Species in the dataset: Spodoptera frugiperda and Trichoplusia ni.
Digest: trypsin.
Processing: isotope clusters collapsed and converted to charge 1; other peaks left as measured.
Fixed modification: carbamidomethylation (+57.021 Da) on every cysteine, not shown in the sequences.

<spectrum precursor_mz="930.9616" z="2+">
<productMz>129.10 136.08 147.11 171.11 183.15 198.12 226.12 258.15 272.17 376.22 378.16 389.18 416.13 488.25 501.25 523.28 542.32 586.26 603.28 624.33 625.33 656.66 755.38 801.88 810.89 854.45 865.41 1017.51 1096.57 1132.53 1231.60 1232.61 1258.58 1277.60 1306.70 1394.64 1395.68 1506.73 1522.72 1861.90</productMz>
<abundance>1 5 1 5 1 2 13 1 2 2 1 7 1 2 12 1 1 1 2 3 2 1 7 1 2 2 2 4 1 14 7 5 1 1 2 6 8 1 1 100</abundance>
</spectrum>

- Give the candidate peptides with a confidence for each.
  VAAPQYVDYVMTFTQK, 99%

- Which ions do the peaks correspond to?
  129.10 [y1-H2O] | 136.08 [Imm-Y] | 147.11 [y1] | 171.11 [b2] | 258.15 [y2-NH3] | 376.22 [y3] | 378.16 [YVD internal] | 389.18 [PQY internal] | 488.25 [PQYV internal] | 523.28 [y4] | 603.28 [PQYVD internal] | 624.33 [y5] | 755.38 [y6] | 801.88 [y13-NH3^2] | 854.45 [y7] | 1017.51 [y8] | 1132.53 [y9] | 1231.60 [y10] | 1394.64 [y11] | 1522.72 [y12]